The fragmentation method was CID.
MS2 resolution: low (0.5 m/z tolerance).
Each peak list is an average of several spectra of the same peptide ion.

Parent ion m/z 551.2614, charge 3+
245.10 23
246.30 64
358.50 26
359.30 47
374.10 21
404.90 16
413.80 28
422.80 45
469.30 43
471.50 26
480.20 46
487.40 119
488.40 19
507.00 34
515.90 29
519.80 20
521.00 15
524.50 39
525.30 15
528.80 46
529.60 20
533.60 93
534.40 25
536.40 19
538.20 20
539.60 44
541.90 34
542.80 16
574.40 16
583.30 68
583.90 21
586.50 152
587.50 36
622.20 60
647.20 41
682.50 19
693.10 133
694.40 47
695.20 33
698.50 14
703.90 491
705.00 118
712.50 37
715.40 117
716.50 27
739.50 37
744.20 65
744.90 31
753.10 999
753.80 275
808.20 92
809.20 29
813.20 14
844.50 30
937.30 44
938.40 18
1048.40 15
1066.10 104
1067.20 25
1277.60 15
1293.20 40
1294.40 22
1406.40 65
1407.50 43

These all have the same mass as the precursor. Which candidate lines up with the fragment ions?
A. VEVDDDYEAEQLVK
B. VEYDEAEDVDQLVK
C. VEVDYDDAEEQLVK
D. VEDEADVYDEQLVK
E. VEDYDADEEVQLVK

VEDYDADEEVQLVK, candidate E.

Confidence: near certain, 99%
Peaks accounted for:
ion	m/z
y2	246.30
y3	359.30
y7++	422.80
y8++	480.20
y4	487.40
y4 13C	488.40
y9++	515.90
b9++	533.60
b10++	583.30
y5	586.50
y5 13C	587.50
b5	622.20
b11++	647.20
b6	693.10
b12++	703.90
y12++	712.50
y6	715.40
y6 13C	716.50
b13++	753.10
b7	808.20
b7 13C	809.20
y7	844.50
b8	937.30
b8 13C	938.40
b9	1066.10
b9 13C	1067.20